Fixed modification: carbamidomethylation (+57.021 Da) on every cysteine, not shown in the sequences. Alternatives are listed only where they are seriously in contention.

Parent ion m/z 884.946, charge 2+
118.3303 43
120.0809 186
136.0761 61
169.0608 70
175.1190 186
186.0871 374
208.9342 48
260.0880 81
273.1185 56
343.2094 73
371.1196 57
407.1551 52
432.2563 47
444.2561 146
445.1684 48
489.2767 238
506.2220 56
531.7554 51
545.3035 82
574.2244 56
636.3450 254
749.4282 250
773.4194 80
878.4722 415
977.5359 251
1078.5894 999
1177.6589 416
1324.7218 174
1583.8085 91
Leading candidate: GQSGDFVTVELFGGSLR - near certain
Calculated mass: 1767.8792 Da; Matched intensity: 86%; Cleavages seen: 12 of 16; Protein match: Contactin-associated protein-like 2 (Cntnap2, A0A2B4SVV2); Position in protein: 72-88; Organism: Stylophora pistillata; Order not shown by the fragments: G1-Q2, G4-D5, G14-L16
Ion assignments: 1078.5894 y10; 1177.6589 y11; 878.4722 y8; 186.0871 b2; 636.3450 y6; 977.5359 y9; 749.4282 y7; 489.2767 y5; 120.0809 immonium F; 175.1190 y1; 1324.7218 y12; 1583.8085 y15; 260.0880 internal-SGD; 169.0608 b2-NH3; 574.2244 b6-H2O; 273.1185 b3; 407.1551 internal-SGDF; 445.1684 b5; 432.2563 y4

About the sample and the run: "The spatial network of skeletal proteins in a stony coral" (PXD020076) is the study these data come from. The sample derives from Stylophora pistillata. Sample details: material: skeleton (cleaned skeletal powder); treatment: BS3 cross-linking; extract: EDTA-soluble skeletal organic matrix. Peptides were generated by digestion with trypsin. Mass spectrometer used: Q Exactive HF.